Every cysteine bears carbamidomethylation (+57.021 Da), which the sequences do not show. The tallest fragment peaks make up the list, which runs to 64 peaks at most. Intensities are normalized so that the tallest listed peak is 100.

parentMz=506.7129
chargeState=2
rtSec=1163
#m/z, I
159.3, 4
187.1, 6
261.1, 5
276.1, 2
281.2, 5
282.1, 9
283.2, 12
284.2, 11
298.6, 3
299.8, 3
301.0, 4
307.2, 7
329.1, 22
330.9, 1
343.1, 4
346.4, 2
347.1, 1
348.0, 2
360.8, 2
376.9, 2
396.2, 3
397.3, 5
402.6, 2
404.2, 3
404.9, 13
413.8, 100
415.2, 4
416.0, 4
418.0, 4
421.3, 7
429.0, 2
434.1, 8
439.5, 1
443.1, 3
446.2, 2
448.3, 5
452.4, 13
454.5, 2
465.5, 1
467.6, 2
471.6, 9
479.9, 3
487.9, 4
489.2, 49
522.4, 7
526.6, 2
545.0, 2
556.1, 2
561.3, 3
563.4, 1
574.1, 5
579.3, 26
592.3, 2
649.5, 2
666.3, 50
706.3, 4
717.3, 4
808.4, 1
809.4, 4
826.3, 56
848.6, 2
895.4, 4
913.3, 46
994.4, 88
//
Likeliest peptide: VSCSGTNCK (confidence 99%)
Modified residues: only the fixed ones
Mass error: -0.1 ppm
Bond coverage: 7 of 8
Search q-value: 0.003
Order not shown by the fragments: C8-K9
Annotation:
159.3 a2
187.1 b2
307.2 y2
329.1 b3-18
404.2 y3-17
404.9 y7-18^2+
413.8 y7^2+
421.3 y3
434.1 b4
522.4 y4
561.3 y5-18
579.3 y5
666.3 y6
706.3 b7
809.4 y7-17
826.3 y7
895.4 y8-18
913.3 y8

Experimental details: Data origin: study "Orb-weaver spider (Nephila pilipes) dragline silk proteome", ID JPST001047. Organism: Nephila pilipes. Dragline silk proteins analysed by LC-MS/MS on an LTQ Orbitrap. Digestion enzyme: trypsin. The peptides were measured on LTQ Orbitrap. The fragment scans are low resolution (about ±0.5 m/z).